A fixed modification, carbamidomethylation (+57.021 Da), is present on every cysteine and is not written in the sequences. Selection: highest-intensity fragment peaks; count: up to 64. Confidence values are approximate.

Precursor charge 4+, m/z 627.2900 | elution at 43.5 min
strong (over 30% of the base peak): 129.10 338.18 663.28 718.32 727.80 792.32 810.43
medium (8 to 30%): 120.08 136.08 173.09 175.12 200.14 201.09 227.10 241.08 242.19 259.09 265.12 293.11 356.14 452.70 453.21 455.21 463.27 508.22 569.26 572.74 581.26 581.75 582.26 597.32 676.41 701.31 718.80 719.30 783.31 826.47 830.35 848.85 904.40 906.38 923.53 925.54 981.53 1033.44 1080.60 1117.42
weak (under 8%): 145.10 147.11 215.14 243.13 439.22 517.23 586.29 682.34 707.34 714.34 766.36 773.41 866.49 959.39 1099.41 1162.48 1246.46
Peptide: IKPEEVNLEEYEEWHQDYR
Conf.: 99%
Other possibilities: none
Theoretical neutral mass: 2505.1448 Da
Bond coverage: 14 of 18
Source protein: Ubiquitin carboxyl-terminal hydrolase 25 (USP25, Q9UHP3)
Position in protein: 854-872
Protein's organism: Homo sapiens
Order not shown by the fragments: I1-K2, P3-E5, V6-N7
Matched peaks: 175.12: y1 | 338.18: y2 | 453.21: y3 | 581.26: y4 | 718.32: y5 | 904.40: y6 | 452.70: y6^2 | 1033.44: y7 | 517.23: y7^2 | 1162.48: y8 | 581.75: y8^2 | 663.28: y9^2 | 727.80: y10^2 | 792.32: y11^2 | 848.85: y12^2 | 242.19: b2 | 597.32: b5 | 810.43: b7 | 923.53: b8 | 508.22: y7-H2O^2 | 572.74: y8-H2O^2 | 718.80: y10-H2O^2 | 783.31: y11-H2O^2 | 215.14: LE-CO internal | 227.10: PE internal | 241.08: EE-H2O internal | 243.13: LE internal | 259.09: EE internal | 265.12: EY-CO internal | 293.11: EY internal | 356.14: PEE internal | 455.21: PEEV internal | 569.26: PEEVN internal | 682.34: PEEVNL internal | 136.08: imm Y

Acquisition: Biological source: Homo sapiens. Acquired with HCD fragmentation.